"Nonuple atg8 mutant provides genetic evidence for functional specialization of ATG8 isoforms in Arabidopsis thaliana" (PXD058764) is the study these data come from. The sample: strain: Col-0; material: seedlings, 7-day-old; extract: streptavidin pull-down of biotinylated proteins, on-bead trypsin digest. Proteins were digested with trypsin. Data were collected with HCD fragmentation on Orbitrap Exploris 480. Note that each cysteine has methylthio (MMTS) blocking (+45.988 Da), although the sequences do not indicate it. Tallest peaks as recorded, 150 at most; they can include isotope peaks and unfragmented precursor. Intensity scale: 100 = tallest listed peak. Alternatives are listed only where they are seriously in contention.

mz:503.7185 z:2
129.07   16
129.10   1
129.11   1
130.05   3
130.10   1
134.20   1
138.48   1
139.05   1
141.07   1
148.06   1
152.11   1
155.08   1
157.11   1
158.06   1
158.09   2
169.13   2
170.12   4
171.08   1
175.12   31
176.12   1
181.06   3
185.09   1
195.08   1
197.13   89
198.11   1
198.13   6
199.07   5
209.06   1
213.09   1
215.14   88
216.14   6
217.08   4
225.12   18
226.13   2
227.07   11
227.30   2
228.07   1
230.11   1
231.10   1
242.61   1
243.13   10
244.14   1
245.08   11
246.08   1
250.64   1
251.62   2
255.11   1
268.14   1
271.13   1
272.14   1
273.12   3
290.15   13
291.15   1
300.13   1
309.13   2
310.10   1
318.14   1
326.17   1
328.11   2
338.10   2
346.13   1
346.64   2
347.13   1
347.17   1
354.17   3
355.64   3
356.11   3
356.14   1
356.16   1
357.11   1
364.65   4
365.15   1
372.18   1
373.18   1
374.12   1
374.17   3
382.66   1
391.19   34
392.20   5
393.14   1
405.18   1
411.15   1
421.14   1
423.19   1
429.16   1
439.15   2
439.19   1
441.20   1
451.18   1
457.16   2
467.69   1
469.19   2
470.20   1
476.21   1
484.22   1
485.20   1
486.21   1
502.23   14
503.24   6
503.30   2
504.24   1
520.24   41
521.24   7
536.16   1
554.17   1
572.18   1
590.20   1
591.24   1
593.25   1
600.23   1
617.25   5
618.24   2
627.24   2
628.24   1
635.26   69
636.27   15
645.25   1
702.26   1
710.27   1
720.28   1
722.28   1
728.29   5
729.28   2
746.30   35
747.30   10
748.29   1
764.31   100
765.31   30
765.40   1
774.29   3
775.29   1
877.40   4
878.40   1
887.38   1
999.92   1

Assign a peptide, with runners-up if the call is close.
{"EIEDETDR": "very strong"}

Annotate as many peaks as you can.
129.11 = imm R, 157.11 = y1-H2O, 158.09 = y1-NH3, 175.12 = y1, 176.12 = y1 iso1, 199.07 = internal TD-H2O, 213.09 = internal ET-H2O, 215.14 = a2, 216.14 = a2 iso1, 217.08 = internal TD, 225.12 = b2-H2O, 226.13 = b2-H2O iso1, 227.07 = internal ED-H2O, 228.07 = internal ED-H2O iso1, 231.10 = internal ET, 243.13 = b2, 244.14 = b2 iso1, 245.08 = internal ED, 246.08 = internal ED iso1, 251.62 = y4-H2O++, 272.14 = y2-H2O, 273.12 = y2-NH3, 290.15 = y2, 291.15 = y2 iso1, 309.13 = y5-H2O++, 318.14 = y5++, 328.11 = internal DET-H2O, 346.13 = internal DET, 354.17 = b3-H2O, 356.11 = internal EDE-H2O, 357.11 = internal EDE-H2O iso1, 372.18 = b3, 373.18 = y3-H2O, 374.12 = internal EDE, 374.17 = y3-NH3, 382.66 = y6++, 391.19 = y3, 392.20 = y3 iso1, 469.19 = b4-H2O, 470.20 = b4-H2O iso1, 502.23 = y4-H2O, 520.24 = y4, 521.24 = y4 iso1, 617.25 = y5-H2O, 618.24 = y5-NH3, 635.26 = y5, 636.27 = y5 iso1, 746.30 = y6-H2O, 747.30 = y6-H2O iso1, 764.31 = y6, 765.31 = y6 iso1, 877.40 = y7, 878.40 = y7 iso1

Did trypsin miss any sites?
None present.

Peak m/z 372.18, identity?
The ion b3 gives the peak at m/z 372.18; it corresponds to the first 3 residues (EIE), charge 1+.